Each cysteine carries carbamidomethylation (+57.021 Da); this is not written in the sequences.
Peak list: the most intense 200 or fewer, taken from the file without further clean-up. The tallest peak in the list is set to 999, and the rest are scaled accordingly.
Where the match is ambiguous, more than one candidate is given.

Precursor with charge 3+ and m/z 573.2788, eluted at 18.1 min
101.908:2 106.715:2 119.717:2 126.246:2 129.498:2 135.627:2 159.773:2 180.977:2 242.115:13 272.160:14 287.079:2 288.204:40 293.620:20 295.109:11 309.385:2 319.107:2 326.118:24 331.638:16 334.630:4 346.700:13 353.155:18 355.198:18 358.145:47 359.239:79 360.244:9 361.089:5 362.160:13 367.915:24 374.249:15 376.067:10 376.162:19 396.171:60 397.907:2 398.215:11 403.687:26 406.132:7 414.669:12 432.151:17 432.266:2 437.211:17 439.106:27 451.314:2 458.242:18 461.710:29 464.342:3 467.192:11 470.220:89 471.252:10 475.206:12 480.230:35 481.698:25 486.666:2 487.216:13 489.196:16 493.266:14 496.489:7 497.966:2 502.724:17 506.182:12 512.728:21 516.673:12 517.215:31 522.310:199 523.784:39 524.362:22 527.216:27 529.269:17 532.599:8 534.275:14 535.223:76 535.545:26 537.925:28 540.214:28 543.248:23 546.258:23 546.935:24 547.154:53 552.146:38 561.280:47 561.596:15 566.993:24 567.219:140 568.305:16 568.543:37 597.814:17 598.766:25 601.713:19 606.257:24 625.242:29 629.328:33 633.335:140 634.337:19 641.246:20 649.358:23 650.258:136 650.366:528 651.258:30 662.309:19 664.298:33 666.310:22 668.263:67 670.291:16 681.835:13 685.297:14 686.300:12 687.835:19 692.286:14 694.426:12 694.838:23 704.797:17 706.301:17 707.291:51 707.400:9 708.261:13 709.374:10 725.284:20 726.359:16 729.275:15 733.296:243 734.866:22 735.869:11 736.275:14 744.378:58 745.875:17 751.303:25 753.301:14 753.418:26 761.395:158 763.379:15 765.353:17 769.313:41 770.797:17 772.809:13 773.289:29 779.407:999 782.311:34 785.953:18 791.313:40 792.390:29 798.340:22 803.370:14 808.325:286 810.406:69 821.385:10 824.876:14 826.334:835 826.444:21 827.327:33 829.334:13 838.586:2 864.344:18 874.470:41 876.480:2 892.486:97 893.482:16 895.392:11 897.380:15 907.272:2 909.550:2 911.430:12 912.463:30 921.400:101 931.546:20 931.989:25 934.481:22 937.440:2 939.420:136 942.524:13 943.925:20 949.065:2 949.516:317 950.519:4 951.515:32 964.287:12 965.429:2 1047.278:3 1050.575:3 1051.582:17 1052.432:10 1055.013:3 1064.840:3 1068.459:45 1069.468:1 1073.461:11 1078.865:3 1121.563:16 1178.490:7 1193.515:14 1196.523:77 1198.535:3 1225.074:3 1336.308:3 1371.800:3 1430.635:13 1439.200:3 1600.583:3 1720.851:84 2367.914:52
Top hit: EHADNTTGIEQYAIR
ID confidence: 0.99
PTMs: none
Chemical formula: C72H112N22O27
Error: +4.6 ppm
Intensity explained: 62%
Backbone bonds with an ion: 11 of 14
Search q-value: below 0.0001
Neutral mass: 1716.815 Da
Order taken from the database: E1-H2, A3-D4, I14-R15
Assignments: 288.204: y2+, 359.239: y3+, 522.310: y4+, 650.366: y5+, 779.407: y6+, 892.486: y7+, 949.516: y8+, 1050.575: y9+, 633.335: y11++, 726.359: y13++, 567.219: b5+, 668.263: b6+, 334.630: b6++, 769.313: b7+, 826.334: b8+, 939.420: b9+, 470.220: b9++, 1068.459: b10+, 1196.523: b11+, 598.766: b11++, 1430.635: b13+, 761.395: y6-H2O+, 874.470: y7-H2O+, 681.835: y12-H2O++, 650.258: b6-H2O+, 326.118: b6-NH3++, 751.303: b7-H2O+, 376.162: b7-H2O++, 808.325: b8-H2O+, 921.400: b9-H2O+, 707.291: b13-NH3++, 798.340: a8+, 911.430: a9+, 272.160: int TGI, 360.244: y3+ iso1, 651.258: b6-H2O+ iso1, 893.482: y7+ iso1, 950.519: y8+ iso1, 1069.468: b10+ iso1

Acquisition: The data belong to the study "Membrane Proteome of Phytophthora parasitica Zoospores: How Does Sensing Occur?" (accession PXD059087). In terms of species, the sample is from Phytophthora nicotianae. The proteins underwent trypsin digestion. Instrument = timsTOF Pro.